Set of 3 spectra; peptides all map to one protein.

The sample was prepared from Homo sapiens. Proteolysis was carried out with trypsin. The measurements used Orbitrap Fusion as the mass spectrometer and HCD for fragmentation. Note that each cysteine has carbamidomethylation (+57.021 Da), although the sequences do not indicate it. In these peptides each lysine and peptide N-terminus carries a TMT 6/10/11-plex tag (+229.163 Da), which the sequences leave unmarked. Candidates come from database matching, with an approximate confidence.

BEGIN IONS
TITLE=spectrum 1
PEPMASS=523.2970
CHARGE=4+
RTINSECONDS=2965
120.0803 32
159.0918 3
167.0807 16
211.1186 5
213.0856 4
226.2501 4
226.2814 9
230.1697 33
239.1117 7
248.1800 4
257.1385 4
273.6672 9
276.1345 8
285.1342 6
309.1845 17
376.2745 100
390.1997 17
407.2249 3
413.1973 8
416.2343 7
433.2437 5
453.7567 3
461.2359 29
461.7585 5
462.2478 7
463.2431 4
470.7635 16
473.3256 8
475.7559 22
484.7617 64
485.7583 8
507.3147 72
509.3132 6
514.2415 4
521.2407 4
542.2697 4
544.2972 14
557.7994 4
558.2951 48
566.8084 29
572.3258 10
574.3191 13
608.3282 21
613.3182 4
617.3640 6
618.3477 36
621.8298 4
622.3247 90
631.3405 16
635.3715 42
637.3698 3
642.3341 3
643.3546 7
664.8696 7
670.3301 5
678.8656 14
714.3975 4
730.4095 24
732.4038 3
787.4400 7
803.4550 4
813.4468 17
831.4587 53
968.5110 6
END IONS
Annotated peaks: 376.2745 [y1 +K], 507.3147 [y2 +M], 635.3715 [y3 +Q], 390.1997 [b1 +C], 461.2359 [b2 +A], 574.3191 [b3 +I], 631.3405 [b4 +G], 730.4095 [b5 +V], 831.4587 [b6 +T], 968.5110 [b7 +H], 484.7617 [b7²⁺], 558.2951 [b8²⁺ +F], 622.3247 [b9²⁺ +Q], 678.8656 [b10²⁺ +L], 617.3640 [y3-H2O], 618.3477 [y3-NH3], 813.4468 [b6-H2O], 475.7559 [b7-H2O²⁺], 613.3182 [b9-H2O²⁺], 433.2437 [a2], 211.1186 [int(TH-CO)], 239.1117 [int(TH)], 257.1385 [int(HF-CO)], 276.1345 [int(FQ)], 285.1342 [int(HF)], 514.2415 [int(THFQ)], 120.0803 [F immonium], 230.1697 [cleaved tag]
Sequence: CAIGVTHFQLVQMK
How sure: near certain

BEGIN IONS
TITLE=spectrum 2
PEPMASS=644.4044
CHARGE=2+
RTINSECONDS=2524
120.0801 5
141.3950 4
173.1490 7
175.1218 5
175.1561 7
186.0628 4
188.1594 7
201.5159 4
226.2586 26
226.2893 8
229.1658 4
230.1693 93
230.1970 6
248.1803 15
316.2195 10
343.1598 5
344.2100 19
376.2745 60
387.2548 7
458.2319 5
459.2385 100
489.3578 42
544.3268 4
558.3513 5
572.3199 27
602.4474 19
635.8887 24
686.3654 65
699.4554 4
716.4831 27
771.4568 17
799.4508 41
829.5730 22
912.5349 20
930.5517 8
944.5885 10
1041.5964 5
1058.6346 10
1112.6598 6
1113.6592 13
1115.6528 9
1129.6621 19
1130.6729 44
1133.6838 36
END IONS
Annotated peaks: 376.2745 [y1 +K], 489.3578 [y2 +L], 602.4474 [y3 +I], 716.4831 [y4 +N], 829.5730 [y5 +I], 944.5885 [y6 +D], 344.2100 [b1 +N], 459.2385 [b2 +D], 572.3199 [b3 +I], 686.3654 [b4 +N], 799.4508 [b5 +I], 912.5349 [b6 +L], 699.4554 [y4-NH3], 316.2195 [a1], 544.3268 [a3], 771.4568 [a5], 635.8887 [p-NH3²⁺], 343.1598 [int(DIN)], 230.1693 [cleaved tag]
Sequence: NDINILK
How sure: near certain

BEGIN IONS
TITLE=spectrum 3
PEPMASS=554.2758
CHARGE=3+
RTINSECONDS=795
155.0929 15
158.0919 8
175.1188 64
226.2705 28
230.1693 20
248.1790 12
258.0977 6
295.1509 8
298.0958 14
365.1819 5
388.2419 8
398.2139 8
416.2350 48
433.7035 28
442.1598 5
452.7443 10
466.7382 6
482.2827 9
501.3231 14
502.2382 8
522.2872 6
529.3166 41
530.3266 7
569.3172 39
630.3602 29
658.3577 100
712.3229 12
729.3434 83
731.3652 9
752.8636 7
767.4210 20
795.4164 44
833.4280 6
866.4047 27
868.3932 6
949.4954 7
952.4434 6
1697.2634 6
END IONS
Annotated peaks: 175.1188 [y1 +R], 482.2827 [y4 +GLH], 569.3172 [y5 +S], 729.3434 [y6 +C], 365.1819 [y6²⁺], 866.4047 [y7 +H], 433.7035 [y7²⁺], 502.2382 [y8²⁺ +H], 416.2350 [b2 +GE], 529.3166 [b3 +I], 658.3577 [b4 +E], 795.4164 [b5 +H], 398.2139 [b5²⁺], 466.7382 [b6²⁺ +H], 158.0919 [y1-NH3], 295.1509 [y2-NH3], 712.3229 [y6-NH3], 388.2419 [a2], 501.3231 [a3], 767.4210 [a5], 298.0958 [int(HC)], 230.1693 [cleaved tag]
Sequence: GEIEHHCSGLHR
How sure: near certain

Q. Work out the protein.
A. Golgi apparatus protein 1 (GLG1, Q92896).

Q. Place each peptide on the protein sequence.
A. NDINILK (243-249), GEIEHHCSGLHR (446-457), CAIGVTHFQLVQMK (734-747).

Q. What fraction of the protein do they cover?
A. Coverage by residue: 33 of 1179 (3%).